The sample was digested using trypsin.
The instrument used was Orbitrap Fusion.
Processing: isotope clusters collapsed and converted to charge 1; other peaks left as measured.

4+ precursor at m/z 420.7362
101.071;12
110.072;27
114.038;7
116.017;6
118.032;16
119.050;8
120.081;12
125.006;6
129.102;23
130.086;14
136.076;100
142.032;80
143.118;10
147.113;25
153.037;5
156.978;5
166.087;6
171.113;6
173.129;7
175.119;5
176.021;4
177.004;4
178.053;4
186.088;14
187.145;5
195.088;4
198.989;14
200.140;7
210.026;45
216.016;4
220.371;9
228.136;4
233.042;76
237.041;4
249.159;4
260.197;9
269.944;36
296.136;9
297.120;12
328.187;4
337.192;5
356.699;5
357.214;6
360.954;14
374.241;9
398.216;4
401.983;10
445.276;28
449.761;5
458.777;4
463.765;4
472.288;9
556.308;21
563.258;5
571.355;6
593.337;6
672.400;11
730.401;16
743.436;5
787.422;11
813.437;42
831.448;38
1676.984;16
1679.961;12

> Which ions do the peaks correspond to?
136.076: Imm-Y, 813.437: b8-18, 831.448: b8, 445.276: y4, 110.072: Imm-H, 147.113: y1, 129.102: y1-18, 556.308: y5-17, 730.401: b7, 130.086: y1-17, 101.071: Imm-Q, 296.136: b3, 260.197: y2, 374.241: y3, 593.337: b6, 357.214: y3-17, 356.699: b7-18^2+, 463.765: b9-18^2+

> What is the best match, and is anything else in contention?
TGHALLHTLYQANLK
Assignment confidence: secure, 99%